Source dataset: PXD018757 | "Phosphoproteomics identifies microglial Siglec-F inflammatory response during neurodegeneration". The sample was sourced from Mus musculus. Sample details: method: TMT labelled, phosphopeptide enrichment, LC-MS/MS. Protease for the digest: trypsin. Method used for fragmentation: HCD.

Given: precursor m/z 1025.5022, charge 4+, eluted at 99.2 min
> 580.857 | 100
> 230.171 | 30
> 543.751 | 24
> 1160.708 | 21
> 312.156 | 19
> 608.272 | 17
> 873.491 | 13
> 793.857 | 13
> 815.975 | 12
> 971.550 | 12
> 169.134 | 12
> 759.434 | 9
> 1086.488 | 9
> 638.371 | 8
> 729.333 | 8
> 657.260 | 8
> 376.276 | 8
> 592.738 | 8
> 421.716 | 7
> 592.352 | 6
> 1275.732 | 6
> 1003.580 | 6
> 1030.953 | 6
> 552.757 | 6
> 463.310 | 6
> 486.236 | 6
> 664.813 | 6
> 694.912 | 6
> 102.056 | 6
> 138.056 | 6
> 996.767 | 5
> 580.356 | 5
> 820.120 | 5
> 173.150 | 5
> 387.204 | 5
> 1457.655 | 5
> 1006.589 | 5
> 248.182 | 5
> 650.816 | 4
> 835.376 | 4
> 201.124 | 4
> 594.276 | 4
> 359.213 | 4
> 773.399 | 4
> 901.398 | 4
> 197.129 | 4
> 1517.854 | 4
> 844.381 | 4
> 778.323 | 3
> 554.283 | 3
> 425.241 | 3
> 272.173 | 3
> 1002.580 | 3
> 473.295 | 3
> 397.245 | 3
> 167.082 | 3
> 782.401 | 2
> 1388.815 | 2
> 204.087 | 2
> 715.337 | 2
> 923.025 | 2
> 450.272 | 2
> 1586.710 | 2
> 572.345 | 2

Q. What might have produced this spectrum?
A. (+229.16)-EREES(+79.97)EDELEETNGSNPVDIEIDPNK(+229.16)ESK(+229.16) (confidence 0.99)

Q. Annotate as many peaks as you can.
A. 376.276: y1 | 463.310: y2 | 592.352: y3 | 1160.708: y6 | 580.857: y6 2+ | 1275.732: y7 | 638.371: y7 2+ | 1388.815: y8 | 694.912: y8 2+ | 1517.854: y9 | 759.434: y9 2+ | 815.975: y10 2+ | 873.491: y11 2+ | 923.025: y12 2+ | 971.550: y13 2+ | 359.213: b1 | 773.399: b4 | 387.204: b4 2+ | 592.738: b7 2+ | 657.260: b8 2+ | 778.323: b10 2+ | 572.345: y6-NH3 2+ | 421.716: b5-H3PO4 2+ | 486.236: b6-H3PO4 2+ | 1086.488: b7-H3PO4 | 543.751: b7-H3PO4 2+ | 608.272: b8-H3PO4 2+ | 664.813: b9-H3PO4 2+ | 1457.655: b10-H3PO4 | 729.333: b10-H3PO4 2+ | 1586.710: b11-H3PO4 | 793.857: b11-H3PO4 2+ | 844.381: b12-H3PO4 2+ | 901.398: b13-H3PO4 2+ | 169.134: PV-CO internal | 197.129: PV internal | 312.156: PVD internal | 425.241: PVDI internal | 554.283: PVDIE internal | 102.056: Imm-E | 230.171: tag ion

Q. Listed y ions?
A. y1, y2, y3, y6, y7, y8, y9, y10, y11, y12 and y13.

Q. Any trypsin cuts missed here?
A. n = 2; after R2 and K26.

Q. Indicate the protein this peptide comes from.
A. REST corepressor 1 (Rcor1, Q8CFE3), residues 250 to 278.

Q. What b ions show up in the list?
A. b1, b4, b7, b8 and b10.